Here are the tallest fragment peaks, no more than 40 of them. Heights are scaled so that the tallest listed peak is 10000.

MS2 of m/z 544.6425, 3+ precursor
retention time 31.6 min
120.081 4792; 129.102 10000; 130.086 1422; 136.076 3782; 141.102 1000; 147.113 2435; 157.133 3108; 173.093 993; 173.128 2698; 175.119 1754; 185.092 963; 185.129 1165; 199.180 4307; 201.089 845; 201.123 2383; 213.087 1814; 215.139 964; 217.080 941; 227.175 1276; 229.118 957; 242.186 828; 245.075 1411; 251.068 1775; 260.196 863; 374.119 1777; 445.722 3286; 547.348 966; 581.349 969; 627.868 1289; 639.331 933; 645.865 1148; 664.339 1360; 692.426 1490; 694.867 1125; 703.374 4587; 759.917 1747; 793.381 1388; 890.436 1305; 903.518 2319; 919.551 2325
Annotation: 129.102: y1-H2O, 120.081: imm(F), 703.374: y11++, 199.180: a2, 147.113: y1, 919.551: y7, 374.119: int DEE, 759.917: y12++, 692.426: y5, 130.086: y1-NH3, 227.175: b2, 645.865: y10++, 694.867: y11-NH3++, 581.349: y9++
Interpretation: LLDEEINLFNKRK (99%)
Mods: none
Precursor error: +0.9 ppm
Share of listed intensity explained: 49%
Bond coverage: 7 of 12
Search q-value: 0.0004
Order not shown by the fragments: E5-I6, N7-L8, F9-R12

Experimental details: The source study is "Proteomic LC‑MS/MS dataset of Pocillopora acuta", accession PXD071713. The sample analysed here came from Pocillopora acuta. Conditions of this sample: material: whole larvae (pool of 10); time: planula larva. The digest was prepared with trypsin. MS/MS on Q Exactive HF, fragmentation by HCD.